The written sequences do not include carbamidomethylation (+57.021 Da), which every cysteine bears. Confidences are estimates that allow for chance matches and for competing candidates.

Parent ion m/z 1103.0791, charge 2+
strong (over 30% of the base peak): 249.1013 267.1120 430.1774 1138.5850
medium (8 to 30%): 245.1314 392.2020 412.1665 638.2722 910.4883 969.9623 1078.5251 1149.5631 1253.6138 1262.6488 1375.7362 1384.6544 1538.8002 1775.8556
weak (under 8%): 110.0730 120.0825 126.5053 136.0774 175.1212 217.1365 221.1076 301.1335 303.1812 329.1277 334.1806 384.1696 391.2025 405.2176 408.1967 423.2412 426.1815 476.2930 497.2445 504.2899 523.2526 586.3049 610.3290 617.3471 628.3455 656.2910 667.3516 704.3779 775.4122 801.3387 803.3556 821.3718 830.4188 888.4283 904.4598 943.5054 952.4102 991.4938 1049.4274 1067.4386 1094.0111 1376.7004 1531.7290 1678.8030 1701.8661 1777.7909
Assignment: YGIAVYYIIASSEASSNLQR (secure, 99%)
Monoisotopic mass: 2204.1113 Da
Error: +14.6 ppm
Backbone bonds with an ion: 15 of 19
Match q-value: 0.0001
Stretches of unproven order: Y1-I3, S16-L18
Fragment annotation:
136.08 → immonium Y
175.12 → y1
303.18 → y2
334.18 → b3
405.22 → b4
476.29 → a5
497.24 → int(AVYY)
504.29 → b5
617.35 → y5
667.35 → b6
704.38 → y6
775.41 → y7
830.42 → b7
904.46 → y8
943.51 → b8
991.49 → y9
1078.53 → y10
1149.56 → y11
1262.65 → y12
1375.74 → y13
1538.80 → y14
1701.87 → y15
Likely interfering peptide: EHYPFFMDPMPNLYFTR/2 at m/z 1103.01, with b2 267.11, y3 423.24, b3 430.18, y4 586.30, b6 821.37, y7 910.49, b7 952.41, b8 1067.44, y9 1138.59, y10 1253.61, y11 1384.65, y12 1531.73, y13 1678.80, y14 1775.86

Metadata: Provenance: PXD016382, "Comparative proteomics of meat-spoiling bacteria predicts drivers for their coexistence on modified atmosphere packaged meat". Sample details: material: bacterial cells; medium: meat simulation medium; time: exponential growth phase. Proteins were proteolysed with trypsin. Mass spectrometer Q Exactive HF-X, fragmentation HCD.